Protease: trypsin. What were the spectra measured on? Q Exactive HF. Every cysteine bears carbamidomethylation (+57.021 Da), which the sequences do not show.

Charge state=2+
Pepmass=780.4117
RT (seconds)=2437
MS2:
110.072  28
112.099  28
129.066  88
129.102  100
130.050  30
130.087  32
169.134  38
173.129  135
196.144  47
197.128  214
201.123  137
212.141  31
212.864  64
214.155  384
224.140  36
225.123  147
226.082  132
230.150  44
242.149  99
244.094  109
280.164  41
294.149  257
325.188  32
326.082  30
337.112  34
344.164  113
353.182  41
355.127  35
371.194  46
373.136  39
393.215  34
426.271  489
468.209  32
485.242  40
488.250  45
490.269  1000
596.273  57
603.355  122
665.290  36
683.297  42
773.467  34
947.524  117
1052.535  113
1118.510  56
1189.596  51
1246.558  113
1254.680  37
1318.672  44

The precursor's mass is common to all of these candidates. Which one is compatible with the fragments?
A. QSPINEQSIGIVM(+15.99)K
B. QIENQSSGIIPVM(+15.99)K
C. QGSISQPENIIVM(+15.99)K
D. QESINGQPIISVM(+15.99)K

Option: B; peptide: QIENQSSGIIPVM(+15.99)K. Ion types: b and y; matched: 2 for A, 10 for B, 2 for C and 2 for D.

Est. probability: 99%
Interpreted peaks: 490.269 (y4) | 426.271 (y4-CH4SO) | 214.155 (a2) | 294.149 (y2) | 197.128 (int(PV)) | 225.123 (b2-NH3) | 226.082 (int(EN-H2O)) | 603.355 (y5) | 947.524 (y9) | 1052.535 (b10-H2O) | 344.164 (int(PVM(+15.99))) | 244.094 (int(EN)) | 129.102 (y1-H2O) | 242.149 (b2) | 596.273 (b5-NH3) | 371.194 (b3) | 230.150 (y2-CH4SO) | 1318.672 (y12) | 683.297 (b6-NH3) | 353.182 (b3-H2O) | 485.242 (b4) | 169.134 (int(PV-CO)) | 1254.680 (y12-CH4SO) | 224.140 (b2-H2O) | 773.467 (y7) | 393.215 (y3) | 468.209 (b4-NH3) | 130.087 (y1-NH3)